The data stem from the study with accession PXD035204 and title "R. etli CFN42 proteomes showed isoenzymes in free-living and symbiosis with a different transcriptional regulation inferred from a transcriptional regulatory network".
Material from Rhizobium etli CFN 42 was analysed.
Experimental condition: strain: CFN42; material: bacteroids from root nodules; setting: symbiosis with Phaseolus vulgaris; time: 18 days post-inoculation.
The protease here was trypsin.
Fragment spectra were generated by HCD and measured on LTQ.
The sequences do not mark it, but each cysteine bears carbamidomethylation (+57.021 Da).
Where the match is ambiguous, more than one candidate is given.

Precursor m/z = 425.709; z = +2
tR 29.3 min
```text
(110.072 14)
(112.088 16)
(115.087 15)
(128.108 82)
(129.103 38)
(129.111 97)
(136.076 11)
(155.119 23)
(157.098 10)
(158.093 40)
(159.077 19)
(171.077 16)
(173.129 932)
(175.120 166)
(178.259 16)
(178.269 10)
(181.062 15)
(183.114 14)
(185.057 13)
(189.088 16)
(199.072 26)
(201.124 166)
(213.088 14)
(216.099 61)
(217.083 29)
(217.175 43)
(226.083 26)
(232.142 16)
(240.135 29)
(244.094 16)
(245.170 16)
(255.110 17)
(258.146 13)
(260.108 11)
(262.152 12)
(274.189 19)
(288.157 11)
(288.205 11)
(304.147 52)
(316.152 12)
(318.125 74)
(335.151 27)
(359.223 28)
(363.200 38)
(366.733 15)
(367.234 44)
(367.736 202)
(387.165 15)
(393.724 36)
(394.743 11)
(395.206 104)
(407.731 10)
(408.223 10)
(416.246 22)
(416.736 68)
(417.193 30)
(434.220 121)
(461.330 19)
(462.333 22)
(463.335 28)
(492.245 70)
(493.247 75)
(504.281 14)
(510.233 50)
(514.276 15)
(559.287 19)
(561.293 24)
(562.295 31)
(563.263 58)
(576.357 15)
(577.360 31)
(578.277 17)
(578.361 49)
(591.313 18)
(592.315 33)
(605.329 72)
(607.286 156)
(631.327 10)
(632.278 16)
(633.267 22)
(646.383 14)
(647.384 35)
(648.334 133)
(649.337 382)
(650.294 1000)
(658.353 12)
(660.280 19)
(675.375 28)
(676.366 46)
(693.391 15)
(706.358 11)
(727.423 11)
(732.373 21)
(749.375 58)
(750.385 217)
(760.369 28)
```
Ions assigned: y1+ (175.12) | y2+ (335.15) | y3+ (434.22) | y4+ (563.26) | y5+ (650.29) | b2+ (201.12) | b3+ (288.16) | y1-NH3+ (158.09) | y2-NH3+ (318.13) | y5-NH3+ (633.27) | b2-H2O+ (183.11) | a2+ (173.13) | int(SE-CO) (189.09) | int(SE-H2O) (199.07) | int(SE) (217.08) | int(VC) (260.11) | int(VSE) (316.15) | imm. R-NH3 (112.09)
Sequence: TVSEVCR (99%)
Modifications: only the fixed ones
Theoretical neutral mass: 849.4015 Da
Intensity explained: 46%
Bond coverage: 5 of 6
From protein: Phosphoglucosamine mutase (glmM, Q2K4M3)